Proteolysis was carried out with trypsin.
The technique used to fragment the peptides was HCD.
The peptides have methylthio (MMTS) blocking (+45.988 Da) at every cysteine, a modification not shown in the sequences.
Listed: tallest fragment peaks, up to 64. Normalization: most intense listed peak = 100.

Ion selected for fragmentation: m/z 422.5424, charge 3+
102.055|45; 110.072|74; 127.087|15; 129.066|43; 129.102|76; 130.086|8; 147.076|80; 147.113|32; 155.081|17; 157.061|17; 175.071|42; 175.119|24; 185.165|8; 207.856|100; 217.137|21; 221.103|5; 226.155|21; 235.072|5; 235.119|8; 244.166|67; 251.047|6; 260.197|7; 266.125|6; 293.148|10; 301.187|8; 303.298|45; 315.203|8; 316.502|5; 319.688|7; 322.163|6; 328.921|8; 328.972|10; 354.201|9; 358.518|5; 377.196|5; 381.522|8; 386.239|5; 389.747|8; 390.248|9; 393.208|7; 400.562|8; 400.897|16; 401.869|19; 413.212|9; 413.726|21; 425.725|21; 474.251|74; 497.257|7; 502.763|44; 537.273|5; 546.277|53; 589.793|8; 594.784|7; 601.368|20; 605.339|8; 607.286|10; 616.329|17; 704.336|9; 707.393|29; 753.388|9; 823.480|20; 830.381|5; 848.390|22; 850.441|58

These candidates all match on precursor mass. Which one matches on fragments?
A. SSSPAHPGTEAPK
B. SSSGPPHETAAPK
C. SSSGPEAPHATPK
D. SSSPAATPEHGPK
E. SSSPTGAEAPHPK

The answer is B.

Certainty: near certain, 99%
Fragment matches: 147.113 is y1, 244.166 is y2, 315.203 is y3, 386.239 is y4, 616.329 is y6, 753.388 is y7, 377.196 is y7++, 850.441 is y8, 425.725 is y8++, 474.251 is y9++, 502.763 is y10++, 546.277 is y11++, 589.793 is y12++, 175.071 is b2, 129.102 is y1-H2O, 130.086 is y1-NH3, 226.155 is y2-H2O, 537.273 is y11-H2O++, 157.061 is b2-H2O, 147.076 is a2, 127.087 is int. GP-CO, 155.081 is int. GP, 235.119 is int. PH, 607.286 is int. PHETAA, 102.055 is immonium E, 110.072 is immonium H